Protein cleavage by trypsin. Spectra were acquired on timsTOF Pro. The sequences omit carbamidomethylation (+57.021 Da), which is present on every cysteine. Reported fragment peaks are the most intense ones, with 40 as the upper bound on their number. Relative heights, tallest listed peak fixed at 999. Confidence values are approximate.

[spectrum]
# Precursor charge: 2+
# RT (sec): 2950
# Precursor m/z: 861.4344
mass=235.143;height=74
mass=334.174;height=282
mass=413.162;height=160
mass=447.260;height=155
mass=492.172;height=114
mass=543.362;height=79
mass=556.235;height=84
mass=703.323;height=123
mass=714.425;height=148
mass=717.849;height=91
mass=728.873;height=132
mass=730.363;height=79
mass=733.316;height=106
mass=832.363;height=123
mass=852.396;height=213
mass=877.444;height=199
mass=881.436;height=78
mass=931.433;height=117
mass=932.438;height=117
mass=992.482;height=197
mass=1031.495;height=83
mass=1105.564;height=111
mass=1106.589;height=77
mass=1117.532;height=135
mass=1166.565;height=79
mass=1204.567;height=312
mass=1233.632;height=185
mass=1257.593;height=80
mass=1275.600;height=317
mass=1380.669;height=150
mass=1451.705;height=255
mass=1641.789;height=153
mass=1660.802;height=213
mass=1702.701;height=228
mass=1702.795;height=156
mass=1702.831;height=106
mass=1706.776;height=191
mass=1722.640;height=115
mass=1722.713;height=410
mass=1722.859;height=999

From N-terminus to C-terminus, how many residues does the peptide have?
Residue count: 16.

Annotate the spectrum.
703.323,y6
832.363,y7
931.433,y8
1117.532,y10
1204.567,y11
1275.600,y12
730.363,y14++
334.174,b3
447.260,b4
1257.593,y12-H2O
235.143,a2
932.438,y8 iso1

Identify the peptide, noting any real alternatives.
YVAIASSVVETNDPEK
Chance of being right: 0.99